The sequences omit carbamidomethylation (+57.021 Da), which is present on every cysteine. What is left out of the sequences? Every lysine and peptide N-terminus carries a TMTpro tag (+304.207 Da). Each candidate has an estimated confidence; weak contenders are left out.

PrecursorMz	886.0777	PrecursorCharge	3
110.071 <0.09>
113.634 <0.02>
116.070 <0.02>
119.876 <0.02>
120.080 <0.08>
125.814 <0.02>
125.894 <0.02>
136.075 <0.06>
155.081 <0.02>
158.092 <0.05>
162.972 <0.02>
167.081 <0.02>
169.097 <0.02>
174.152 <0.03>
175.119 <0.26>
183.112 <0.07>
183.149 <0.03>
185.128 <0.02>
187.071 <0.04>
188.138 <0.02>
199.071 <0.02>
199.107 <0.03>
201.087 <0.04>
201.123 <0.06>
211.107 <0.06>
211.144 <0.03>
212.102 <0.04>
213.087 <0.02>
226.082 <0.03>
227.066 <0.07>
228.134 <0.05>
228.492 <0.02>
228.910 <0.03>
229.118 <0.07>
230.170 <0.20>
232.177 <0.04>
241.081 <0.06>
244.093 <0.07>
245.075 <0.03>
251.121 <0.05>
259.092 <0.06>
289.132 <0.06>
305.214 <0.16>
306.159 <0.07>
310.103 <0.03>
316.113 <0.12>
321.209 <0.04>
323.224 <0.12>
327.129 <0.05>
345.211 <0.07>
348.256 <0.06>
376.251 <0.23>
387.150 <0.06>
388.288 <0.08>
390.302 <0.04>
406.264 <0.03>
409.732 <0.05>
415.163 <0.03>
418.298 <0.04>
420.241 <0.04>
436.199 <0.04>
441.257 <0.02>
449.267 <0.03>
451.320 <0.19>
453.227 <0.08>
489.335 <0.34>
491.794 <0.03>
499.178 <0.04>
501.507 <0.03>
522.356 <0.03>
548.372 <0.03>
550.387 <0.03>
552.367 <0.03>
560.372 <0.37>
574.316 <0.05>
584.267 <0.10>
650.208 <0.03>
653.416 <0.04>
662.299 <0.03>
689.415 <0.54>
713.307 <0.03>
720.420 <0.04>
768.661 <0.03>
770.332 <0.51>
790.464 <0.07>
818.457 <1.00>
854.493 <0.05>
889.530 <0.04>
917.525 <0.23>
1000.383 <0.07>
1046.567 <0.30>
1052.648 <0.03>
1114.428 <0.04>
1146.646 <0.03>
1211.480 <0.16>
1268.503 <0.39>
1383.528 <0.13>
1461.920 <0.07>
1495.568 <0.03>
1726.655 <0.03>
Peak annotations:
* 120.080 = imm F
* 155.081 = internal-GP
* 158.092 = y_1-NH3
* 175.119 = y_1
* 185.128 = internal-LA
* 187.071 = internal-GE
* 201.087 = internal-AE
* 201.123 = internal-EV-CO
* 211.107 = internal-EV-H2O
* 212.102 = internal-PN
* 228.134 = internal-VQ
* 229.118 = internal-EV
* 241.081 = internal-EE-H2O
* 244.093 = internal-QD
* 259.092 = internal-EE
* 289.132 = y_2-NH3
* 305.214 = intact tag
* 306.159 = y_2
* 327.129 = internal-PND
* 348.256 = a_1
* 376.251 = b_1
* 436.199 = y_3-NH3
* 453.227 = y_3
* 489.335 = b_2
* 499.178 = internal-PNDDG
* 560.372 = b_3
* 584.267 = y_4
* 689.415 = b_4
* 713.307 = y_5
* 770.332 = y_6
* 790.464 = a_5
* 818.457 = b_5
* 889.530 = a_6
* 917.525 = b_6
* 1000.383 = y_8
* 1046.567 = b_7
* 1114.428 = y_9
* 1211.480 = y_10
* 1268.503 = y_11
* 1383.528 = y_12
What it could be:
* ALAEEVEVQDGPNDDGEMFMR [0.99]
Theoretical neutral mass: 2655.2117 Da; Share of listed intensity explained: 69%; Backbone bonds with an ion: 18 of 20; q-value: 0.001; Neutral mass: 2655.211 Da; Residues the ladder does not order: V8-Q9

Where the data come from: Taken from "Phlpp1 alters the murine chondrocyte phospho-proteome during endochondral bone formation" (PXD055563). organism=Mus musculus. Sample conditions: material: chondrocytes; extract: total protein (unenriched); fraction: 07. Peptides were produced with trypsin as the protease. The mass spectrometer used for acquisition was Orbitrap Fusion Lumos.